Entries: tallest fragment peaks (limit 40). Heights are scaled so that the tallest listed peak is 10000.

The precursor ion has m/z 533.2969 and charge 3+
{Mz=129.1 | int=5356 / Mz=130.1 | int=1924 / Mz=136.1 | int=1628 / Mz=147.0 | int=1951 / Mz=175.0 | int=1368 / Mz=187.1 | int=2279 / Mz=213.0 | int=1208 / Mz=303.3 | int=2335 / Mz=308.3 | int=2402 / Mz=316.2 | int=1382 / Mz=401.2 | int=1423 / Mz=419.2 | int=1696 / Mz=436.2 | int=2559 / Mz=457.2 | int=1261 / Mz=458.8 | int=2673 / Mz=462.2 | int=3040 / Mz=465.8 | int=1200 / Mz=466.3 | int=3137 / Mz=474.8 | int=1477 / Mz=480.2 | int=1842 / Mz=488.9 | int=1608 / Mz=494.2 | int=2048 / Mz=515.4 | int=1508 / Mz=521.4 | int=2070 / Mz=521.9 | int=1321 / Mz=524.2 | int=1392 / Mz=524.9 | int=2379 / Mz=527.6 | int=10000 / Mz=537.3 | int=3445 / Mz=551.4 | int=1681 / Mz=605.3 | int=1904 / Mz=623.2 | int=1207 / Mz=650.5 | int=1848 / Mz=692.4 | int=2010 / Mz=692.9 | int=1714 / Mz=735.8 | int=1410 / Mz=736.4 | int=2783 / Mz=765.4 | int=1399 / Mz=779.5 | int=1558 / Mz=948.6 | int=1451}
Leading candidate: unknown
Measured neutral mass: 1596.869 Da

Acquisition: organism=Homo sapiens. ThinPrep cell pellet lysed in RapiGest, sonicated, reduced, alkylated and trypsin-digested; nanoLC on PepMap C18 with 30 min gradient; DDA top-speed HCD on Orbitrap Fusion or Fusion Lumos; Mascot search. Conditions of this sample: material: cervical cytology cells (ThinPrep liquid-based sample); method: Orbitrap Fusion, DDA. Enzyme used for proteolysis: trypsin. Fragment tolerance: 0.5 m/z.